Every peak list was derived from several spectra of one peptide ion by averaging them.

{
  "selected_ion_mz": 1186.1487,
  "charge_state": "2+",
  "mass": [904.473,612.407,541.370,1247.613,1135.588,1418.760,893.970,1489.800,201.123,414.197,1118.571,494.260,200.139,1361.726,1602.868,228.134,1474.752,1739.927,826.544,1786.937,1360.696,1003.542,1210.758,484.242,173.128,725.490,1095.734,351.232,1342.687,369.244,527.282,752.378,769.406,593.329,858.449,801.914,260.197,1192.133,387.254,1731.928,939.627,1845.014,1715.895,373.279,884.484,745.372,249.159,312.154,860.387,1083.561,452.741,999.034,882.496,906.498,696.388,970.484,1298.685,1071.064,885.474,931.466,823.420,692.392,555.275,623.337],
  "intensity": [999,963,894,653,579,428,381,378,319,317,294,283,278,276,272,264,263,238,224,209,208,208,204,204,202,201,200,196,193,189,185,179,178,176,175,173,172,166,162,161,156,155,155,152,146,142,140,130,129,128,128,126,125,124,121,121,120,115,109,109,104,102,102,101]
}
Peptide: NIGEILELAGC[Trioxidation]DRLTIAPALLK
Conf.: high
Order not fixed by the main ion series: N1-I2, G3-E4, P18-A19, L21-K22
Peak identities: a2 (200.139), b2 (228.134), y2 (260.197), y3 (373.279), b4 (414.197), b5 (527.282), y5 (541.370), y6 (612.407), b6-NH3 (623.337), y7 (725.490), b7-NH3 (752.378), b7 (769.406), y8 (826.544), b8 (882.496), y9 (939.627), y10 (1095.734), y11 (1210.758), y12 (1361.726), y13 (1418.760), y14 (1489.800), y15 (1602.868), y16 (1731.928), y17 (1845.014)

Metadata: The analysed material came from Escherichia coli. Fragmentation was done with HCD.